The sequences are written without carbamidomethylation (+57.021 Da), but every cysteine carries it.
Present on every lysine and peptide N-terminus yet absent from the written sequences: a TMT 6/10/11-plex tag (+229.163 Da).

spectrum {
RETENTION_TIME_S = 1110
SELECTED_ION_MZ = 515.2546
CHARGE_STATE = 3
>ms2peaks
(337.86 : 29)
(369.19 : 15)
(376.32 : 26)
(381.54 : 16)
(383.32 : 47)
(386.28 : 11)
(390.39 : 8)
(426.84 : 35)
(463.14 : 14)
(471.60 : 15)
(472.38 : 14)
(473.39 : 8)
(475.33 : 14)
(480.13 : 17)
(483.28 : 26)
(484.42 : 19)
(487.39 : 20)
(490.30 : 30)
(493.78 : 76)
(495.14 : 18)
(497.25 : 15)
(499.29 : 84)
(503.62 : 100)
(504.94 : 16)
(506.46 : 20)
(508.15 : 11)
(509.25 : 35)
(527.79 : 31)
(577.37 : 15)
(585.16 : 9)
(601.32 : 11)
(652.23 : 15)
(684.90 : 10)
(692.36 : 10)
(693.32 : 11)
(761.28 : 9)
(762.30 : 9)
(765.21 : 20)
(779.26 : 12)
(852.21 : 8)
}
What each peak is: 376.32 y1, 383.32 b4++, 390.39 y5++, 426.84 b5++, 475.33 b6-H2O++, 490.30 y2, 509.25 prec-H2O+++, 527.79 b7++, 577.37 y3, 652.23 b3, 692.36 y4
Assignment: DM[+15.9949]CLSDSNK
Conf.: confident
Competing matches: none
Precursor error: -0.3 ppm
Matched intensity: 29%
Cleavages seen: 6 of 8
From protein: Synaptic vesicle glycoprotein 2A (SV2A, Q7L0J3)

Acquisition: Organism(s): Homo sapiens. Protease used: trypsin. The fragmentation method was CID, and the measurements were made on Orbitrap Fusion. MS2 resolution: low (0.5 m/z tolerance).